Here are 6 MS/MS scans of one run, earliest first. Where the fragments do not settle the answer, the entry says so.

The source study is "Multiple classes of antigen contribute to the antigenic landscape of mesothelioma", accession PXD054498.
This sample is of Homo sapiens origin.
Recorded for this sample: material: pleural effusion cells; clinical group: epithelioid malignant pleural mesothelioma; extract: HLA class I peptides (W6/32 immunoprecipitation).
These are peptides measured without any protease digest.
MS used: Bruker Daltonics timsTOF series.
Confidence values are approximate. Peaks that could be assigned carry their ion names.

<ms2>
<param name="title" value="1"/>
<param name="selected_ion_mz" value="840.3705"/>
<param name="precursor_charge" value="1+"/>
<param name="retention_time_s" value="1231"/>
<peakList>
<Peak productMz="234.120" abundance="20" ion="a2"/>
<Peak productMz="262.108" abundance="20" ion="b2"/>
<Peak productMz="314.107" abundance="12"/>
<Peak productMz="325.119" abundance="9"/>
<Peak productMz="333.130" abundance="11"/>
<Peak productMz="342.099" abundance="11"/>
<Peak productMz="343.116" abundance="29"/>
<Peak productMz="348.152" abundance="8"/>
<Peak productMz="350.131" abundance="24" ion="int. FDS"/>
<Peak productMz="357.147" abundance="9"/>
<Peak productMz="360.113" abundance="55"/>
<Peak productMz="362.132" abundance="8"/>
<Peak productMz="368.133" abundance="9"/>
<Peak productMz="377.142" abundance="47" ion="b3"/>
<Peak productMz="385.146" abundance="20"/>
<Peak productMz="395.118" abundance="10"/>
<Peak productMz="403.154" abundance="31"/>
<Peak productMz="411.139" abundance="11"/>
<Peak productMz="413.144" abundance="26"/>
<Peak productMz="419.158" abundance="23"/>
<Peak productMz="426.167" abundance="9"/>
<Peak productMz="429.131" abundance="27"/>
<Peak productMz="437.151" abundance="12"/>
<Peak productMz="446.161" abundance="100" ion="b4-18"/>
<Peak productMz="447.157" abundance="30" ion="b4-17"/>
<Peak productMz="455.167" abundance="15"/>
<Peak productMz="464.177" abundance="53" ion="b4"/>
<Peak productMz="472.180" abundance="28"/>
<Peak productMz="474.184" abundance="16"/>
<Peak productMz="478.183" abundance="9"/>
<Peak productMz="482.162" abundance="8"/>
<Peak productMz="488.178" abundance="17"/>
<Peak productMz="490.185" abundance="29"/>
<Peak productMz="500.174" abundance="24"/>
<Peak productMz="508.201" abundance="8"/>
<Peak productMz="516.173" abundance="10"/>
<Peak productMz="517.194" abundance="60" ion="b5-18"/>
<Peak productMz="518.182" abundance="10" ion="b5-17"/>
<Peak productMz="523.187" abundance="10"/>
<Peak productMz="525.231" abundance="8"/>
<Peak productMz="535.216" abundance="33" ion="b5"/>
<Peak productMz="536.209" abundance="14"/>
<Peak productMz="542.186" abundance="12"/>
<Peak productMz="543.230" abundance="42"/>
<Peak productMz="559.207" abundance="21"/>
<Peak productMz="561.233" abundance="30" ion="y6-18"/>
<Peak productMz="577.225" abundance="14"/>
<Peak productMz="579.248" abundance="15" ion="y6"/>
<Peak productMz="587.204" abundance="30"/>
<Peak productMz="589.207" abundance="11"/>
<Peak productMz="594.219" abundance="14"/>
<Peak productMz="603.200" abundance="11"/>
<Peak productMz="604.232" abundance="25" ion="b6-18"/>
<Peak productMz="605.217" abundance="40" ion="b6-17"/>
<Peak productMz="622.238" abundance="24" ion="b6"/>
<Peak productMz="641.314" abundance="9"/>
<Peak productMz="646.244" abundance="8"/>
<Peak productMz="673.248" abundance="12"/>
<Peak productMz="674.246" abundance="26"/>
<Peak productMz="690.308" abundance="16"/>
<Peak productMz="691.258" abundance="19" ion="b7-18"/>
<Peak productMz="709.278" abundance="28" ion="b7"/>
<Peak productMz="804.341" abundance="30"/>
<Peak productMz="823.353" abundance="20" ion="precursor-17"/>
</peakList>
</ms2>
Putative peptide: NFDSASSL (0.95)
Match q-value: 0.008
Taxon: Homo sapiens

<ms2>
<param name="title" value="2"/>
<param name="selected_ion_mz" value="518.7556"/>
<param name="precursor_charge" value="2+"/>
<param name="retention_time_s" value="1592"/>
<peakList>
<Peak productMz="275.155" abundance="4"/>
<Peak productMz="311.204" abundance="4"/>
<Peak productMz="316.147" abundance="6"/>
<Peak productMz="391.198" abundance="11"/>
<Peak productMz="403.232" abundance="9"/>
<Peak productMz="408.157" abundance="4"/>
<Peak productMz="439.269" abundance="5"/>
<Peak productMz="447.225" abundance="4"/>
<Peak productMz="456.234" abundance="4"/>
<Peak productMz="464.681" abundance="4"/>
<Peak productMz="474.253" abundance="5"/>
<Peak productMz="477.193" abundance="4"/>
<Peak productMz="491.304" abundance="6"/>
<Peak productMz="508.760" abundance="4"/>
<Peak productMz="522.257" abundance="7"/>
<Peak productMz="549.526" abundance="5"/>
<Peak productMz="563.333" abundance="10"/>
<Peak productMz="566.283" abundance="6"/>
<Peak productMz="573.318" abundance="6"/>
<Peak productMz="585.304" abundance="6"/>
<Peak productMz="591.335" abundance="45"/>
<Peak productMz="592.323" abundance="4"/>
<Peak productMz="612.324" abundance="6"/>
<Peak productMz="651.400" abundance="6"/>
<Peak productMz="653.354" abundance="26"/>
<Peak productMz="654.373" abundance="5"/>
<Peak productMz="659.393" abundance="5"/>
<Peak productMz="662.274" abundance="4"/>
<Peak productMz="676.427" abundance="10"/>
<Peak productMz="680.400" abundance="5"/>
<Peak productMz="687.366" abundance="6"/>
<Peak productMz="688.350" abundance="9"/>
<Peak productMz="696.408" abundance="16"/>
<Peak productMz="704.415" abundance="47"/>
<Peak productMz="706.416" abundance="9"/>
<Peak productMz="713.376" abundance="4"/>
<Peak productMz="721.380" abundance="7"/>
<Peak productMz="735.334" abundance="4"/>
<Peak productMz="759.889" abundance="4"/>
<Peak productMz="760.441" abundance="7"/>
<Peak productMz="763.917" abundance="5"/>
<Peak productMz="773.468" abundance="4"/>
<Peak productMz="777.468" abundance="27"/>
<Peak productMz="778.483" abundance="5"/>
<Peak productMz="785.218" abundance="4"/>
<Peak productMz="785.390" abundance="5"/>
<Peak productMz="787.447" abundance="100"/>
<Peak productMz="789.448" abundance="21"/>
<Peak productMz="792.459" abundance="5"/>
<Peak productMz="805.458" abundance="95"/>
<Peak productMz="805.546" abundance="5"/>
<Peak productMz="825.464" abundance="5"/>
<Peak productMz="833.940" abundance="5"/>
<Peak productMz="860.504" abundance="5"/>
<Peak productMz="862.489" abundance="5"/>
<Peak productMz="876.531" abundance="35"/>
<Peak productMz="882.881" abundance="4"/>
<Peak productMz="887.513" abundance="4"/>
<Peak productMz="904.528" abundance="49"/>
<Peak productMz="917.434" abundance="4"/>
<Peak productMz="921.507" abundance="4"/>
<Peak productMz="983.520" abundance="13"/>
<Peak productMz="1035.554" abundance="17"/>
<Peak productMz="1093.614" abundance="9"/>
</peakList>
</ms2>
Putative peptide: no reliable match

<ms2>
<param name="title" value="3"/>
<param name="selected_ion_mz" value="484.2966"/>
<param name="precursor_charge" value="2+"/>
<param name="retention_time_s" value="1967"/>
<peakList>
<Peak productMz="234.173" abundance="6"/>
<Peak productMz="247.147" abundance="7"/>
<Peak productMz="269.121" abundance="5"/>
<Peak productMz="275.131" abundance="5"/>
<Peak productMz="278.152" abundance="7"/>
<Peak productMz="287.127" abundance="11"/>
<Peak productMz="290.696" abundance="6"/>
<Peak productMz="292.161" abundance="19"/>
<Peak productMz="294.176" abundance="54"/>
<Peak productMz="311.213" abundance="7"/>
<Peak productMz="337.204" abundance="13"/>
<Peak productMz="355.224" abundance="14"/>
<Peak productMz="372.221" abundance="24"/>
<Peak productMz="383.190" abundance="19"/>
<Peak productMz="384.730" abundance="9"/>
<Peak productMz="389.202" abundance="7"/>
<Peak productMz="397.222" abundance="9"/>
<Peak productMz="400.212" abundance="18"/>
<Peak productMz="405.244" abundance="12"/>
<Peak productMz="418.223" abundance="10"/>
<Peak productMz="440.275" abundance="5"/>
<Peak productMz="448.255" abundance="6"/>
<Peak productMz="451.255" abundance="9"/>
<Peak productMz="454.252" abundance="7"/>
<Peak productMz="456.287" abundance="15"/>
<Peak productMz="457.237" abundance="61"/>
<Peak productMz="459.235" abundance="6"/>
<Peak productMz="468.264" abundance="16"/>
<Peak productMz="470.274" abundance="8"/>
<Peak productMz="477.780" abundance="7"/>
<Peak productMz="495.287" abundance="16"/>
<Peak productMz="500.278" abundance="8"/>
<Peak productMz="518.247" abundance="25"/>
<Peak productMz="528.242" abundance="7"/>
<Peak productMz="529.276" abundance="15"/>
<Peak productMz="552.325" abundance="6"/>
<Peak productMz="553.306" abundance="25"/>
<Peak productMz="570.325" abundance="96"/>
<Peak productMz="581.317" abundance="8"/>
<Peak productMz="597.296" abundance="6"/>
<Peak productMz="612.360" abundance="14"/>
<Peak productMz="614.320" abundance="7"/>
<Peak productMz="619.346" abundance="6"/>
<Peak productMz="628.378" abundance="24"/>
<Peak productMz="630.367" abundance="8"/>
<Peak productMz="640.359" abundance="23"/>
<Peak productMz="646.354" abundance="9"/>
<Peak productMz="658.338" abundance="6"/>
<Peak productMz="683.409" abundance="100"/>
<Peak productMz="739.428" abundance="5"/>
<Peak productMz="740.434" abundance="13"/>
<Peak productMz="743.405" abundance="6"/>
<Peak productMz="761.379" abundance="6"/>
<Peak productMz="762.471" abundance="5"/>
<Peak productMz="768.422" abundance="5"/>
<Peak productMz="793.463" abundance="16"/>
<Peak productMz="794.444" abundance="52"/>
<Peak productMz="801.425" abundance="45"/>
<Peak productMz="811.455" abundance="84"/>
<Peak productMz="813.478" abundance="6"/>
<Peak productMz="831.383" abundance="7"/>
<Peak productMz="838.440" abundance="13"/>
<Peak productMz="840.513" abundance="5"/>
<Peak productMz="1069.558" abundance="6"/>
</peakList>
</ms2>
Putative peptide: no peptide assigned

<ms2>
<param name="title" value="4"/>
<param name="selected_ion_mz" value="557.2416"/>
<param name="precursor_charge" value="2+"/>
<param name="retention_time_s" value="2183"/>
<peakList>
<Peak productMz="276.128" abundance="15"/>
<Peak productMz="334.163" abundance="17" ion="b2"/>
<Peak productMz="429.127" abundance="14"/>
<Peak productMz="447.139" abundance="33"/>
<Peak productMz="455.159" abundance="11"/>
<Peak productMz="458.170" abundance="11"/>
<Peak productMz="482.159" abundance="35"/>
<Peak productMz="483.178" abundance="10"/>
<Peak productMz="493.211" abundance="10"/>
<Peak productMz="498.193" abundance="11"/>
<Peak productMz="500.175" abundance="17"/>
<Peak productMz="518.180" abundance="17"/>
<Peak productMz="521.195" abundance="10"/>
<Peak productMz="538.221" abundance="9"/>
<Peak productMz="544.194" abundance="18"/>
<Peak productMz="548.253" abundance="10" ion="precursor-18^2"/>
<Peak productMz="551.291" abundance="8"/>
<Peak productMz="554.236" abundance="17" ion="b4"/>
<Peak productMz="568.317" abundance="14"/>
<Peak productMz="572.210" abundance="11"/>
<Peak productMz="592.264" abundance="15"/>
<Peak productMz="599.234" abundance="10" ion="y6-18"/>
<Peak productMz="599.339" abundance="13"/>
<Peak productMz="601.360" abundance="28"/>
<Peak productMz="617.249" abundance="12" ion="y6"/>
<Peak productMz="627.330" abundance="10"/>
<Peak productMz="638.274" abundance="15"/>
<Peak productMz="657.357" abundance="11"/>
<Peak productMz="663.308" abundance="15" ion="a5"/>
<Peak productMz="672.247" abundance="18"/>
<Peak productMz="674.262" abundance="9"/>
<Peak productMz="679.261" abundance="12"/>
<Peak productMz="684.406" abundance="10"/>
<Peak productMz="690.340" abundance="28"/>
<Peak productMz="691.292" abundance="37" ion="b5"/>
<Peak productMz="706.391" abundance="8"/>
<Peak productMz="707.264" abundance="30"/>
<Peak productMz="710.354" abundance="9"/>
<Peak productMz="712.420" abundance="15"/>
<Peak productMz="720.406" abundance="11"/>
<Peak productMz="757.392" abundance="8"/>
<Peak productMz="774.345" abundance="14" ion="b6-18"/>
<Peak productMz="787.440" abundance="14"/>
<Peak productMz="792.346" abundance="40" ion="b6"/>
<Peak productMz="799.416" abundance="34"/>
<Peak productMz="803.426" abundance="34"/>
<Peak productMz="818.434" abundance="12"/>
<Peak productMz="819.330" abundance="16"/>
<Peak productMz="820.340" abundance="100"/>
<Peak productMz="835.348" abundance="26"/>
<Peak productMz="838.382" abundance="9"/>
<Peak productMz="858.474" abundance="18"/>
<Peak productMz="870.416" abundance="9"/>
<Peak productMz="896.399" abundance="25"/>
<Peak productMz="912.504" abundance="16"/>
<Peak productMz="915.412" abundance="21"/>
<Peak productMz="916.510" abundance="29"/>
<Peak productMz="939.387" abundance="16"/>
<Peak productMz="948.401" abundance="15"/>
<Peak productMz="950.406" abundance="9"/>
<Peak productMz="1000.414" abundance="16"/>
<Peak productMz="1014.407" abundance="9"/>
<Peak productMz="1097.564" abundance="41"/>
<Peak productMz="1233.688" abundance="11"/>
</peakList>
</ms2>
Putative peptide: WFYGHTSCL (0.80)

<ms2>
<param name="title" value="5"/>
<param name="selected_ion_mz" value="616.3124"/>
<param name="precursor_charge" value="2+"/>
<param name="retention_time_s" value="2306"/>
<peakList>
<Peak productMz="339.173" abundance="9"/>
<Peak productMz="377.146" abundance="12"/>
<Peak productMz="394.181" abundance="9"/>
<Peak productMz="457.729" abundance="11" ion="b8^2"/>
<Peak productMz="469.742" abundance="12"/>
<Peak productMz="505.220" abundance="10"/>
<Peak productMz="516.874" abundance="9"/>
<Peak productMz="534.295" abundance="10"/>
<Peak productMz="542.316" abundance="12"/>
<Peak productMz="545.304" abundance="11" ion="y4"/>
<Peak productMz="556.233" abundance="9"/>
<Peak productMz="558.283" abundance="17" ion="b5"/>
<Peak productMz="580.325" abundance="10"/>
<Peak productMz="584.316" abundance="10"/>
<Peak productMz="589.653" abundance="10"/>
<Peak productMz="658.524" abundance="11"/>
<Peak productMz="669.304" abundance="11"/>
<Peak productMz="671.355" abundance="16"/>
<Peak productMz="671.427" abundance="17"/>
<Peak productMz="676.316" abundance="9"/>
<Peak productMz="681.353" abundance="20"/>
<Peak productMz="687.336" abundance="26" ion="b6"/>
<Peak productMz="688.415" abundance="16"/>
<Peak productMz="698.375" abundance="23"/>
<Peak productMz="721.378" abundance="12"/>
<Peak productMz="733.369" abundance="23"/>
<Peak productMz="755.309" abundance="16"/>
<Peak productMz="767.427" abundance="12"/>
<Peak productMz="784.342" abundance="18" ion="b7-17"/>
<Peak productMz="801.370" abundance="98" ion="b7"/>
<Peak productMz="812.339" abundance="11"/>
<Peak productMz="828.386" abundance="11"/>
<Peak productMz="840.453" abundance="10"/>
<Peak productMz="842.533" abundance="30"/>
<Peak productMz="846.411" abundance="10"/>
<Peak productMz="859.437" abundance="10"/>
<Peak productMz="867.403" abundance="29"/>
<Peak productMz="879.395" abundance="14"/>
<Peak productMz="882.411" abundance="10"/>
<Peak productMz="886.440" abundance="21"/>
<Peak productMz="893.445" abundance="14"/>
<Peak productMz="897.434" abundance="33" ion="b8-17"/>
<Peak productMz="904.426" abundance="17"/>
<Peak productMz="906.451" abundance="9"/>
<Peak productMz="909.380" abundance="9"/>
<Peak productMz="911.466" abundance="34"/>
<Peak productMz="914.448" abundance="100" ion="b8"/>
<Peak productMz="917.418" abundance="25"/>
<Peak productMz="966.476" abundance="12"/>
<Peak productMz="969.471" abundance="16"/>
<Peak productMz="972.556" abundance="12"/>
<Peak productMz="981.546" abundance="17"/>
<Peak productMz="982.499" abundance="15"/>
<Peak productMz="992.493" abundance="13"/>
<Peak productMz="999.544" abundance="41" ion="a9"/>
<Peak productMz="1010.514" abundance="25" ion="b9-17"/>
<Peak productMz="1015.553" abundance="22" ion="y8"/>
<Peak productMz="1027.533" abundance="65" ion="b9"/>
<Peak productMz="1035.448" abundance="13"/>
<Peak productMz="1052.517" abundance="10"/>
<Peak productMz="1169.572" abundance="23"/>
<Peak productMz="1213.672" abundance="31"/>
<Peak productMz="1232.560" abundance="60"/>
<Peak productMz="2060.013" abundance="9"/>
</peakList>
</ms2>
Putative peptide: SENKVENLLW (0.95)
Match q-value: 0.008
Taxon: Homo sapiens

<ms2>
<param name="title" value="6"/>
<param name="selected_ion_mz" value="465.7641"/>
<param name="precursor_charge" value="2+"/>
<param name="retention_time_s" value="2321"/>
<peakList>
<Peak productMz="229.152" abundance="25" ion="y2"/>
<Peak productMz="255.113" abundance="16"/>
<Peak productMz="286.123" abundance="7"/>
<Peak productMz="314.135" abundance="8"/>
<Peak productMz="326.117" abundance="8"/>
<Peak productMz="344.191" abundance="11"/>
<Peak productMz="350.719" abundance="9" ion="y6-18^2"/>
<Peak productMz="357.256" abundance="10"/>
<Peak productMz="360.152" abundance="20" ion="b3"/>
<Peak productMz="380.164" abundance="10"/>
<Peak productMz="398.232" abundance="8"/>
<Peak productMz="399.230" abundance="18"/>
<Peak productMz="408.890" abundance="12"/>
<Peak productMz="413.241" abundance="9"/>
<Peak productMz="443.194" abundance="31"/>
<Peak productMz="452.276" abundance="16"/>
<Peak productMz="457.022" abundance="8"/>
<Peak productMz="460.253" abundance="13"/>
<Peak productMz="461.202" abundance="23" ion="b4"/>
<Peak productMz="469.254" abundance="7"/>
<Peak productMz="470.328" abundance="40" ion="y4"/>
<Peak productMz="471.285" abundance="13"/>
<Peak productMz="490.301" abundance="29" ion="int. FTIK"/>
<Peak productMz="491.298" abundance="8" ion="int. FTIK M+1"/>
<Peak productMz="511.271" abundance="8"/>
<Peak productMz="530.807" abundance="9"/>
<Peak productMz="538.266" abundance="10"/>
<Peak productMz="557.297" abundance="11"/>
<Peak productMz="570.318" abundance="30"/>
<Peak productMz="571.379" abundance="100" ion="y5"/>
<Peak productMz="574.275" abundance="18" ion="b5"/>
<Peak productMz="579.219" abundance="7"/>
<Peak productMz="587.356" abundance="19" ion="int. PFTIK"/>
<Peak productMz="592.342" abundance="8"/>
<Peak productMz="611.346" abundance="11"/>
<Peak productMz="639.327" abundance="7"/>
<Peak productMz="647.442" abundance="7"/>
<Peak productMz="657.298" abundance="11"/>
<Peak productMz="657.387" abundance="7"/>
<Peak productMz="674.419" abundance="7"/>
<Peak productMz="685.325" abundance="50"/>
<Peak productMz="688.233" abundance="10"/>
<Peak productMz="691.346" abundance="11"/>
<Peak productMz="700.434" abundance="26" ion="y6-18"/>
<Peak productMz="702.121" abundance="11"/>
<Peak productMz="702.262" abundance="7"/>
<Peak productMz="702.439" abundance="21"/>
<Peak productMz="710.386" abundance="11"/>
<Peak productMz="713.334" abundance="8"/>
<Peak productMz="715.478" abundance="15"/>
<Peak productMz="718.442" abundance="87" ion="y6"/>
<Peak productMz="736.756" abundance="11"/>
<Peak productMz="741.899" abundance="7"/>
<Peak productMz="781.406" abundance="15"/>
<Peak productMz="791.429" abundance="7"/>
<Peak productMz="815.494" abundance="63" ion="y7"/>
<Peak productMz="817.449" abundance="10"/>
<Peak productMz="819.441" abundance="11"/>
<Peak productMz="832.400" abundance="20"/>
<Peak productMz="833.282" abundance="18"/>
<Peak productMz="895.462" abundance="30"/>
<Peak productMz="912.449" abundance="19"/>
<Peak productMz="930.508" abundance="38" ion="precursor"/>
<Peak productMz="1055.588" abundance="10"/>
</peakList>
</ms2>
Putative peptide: DPFTIKPL (0.98)
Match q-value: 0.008